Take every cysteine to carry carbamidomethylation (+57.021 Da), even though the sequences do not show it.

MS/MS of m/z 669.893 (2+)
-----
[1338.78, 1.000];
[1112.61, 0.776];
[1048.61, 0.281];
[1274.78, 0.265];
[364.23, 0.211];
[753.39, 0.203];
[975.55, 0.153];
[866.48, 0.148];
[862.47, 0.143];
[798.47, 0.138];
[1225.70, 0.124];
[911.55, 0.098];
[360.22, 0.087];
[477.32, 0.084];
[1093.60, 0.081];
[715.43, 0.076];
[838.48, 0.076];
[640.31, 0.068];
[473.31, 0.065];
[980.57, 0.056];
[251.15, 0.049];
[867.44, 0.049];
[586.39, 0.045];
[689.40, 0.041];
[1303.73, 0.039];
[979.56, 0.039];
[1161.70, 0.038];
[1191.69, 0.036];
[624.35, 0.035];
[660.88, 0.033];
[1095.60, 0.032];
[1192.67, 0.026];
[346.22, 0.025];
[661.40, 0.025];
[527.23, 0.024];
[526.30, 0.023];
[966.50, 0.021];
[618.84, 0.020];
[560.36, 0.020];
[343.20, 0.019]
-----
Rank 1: LLHLM[+15.9949]EILNVK (very high, 99%)
Mods: oxidation on M5; Formula: C61H107N15O16S; Intensity explained: 86%; Backbone bonds with an ion: 10 of 10; From protein: Protein IMPACT (Impact, O55091); Residues: 247-257; Taxon: Mus musculus; Order taken from the database: none
Assignments: 1338.78 -> precursor; 1112.61 -> y9; 1048.61 -> y9-CH4SO; 364.23 -> b3; 753.39 -> b6; 975.55 -> y8; 866.48 -> b7; 862.47 -> y7; 798.47 -> y7-CH4SO; 1225.70 -> y10; 911.55 -> y8-CH4SO; 360.22 -> y3; 477.32 -> b4; 1093.60 -> b9; 715.43 -> y6; 838.48 -> a7; 473.31 -> y4; 251.15 -> LH internal; 586.39 -> y5; 689.40 -> b6-CH4SO; 979.56 -> b8; 1161.70 -> y10-CH4SO; 624.35 -> b5; 1192.67 -> b10; 346.22 -> b3-H2O; 527.23 -> HLM[+15.9949]E internal; 560.36 -> b5-CH4SO; 343.20 -> y3-NH3

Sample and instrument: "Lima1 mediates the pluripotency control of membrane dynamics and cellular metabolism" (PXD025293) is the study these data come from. Sampled organism(s): Mus musculus. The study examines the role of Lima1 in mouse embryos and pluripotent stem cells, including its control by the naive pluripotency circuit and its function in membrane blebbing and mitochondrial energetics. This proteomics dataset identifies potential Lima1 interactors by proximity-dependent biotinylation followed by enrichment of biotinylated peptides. Digested with trypsin. Tandem mass spectra were obtained on timsTOF Pro. Peaks come from MaxQuant's processed lists, in which most multiply charged fragments are given as 1+.